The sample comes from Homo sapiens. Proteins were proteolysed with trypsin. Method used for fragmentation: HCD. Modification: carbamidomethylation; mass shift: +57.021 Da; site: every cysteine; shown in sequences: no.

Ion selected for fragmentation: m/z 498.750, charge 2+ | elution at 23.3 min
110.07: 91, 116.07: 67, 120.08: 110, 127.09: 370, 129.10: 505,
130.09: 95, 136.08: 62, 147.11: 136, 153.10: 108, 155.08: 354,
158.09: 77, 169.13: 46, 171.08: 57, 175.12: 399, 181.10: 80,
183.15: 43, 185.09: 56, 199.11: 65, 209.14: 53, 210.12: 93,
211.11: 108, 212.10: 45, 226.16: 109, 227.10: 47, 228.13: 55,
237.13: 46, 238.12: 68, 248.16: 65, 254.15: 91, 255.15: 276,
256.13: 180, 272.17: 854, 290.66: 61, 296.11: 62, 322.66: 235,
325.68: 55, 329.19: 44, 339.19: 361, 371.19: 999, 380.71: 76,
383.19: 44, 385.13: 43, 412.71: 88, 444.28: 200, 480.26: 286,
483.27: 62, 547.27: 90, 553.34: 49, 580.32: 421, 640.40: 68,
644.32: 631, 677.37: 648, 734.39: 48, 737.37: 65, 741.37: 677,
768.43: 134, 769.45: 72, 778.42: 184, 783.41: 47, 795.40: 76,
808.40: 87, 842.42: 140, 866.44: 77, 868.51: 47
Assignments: 175.12 -> y1 +R | 272.17 -> y2 +P | 329.19 -> y3 +G | 547.27 -> y5 +AM[+15.9949] | 644.32 -> y6 +P | 322.66 -> y6^2 | 741.37 -> y7 +P | 371.19 -> y7^2 | 842.42 -> y8 +T | 155.08 -> b2 +GP | 256.13 -> b3 +T | 158.09 -> y1-NH3 | 255.15 -> y2-NH3 | 483.27 -> y5-CH4SO | 580.32 -> y6-CH4SO | 290.66 -> y6-CH4SO^2 | 677.37 -> y7-CH4SO | 339.19 -> y7-CH4SO^2 | 778.42 -> y8-CH4SO | 412.71 -> y8-H2O^2 | 238.12 -> b3-H2O | 127.09 -> a2 | 228.13 -> a3 | 181.10 -> int PT-H2O | 199.11 -> int PT
Possible peptides:
1. GPTPPAM[+15.9949]GPR (prob. 99%)
Elemental formula: C42H69N13O13S; Calculated mass: 995.4859 Da; Share of listed intensity explained: 68%; Protein: MAP7 domain-containing protein 1 (MAP7D1, Q3KQU3); Position in protein: 95-104; Taxon: Homo sapiens; Residues whose order the peaks leave open: G1-P2, A6-M7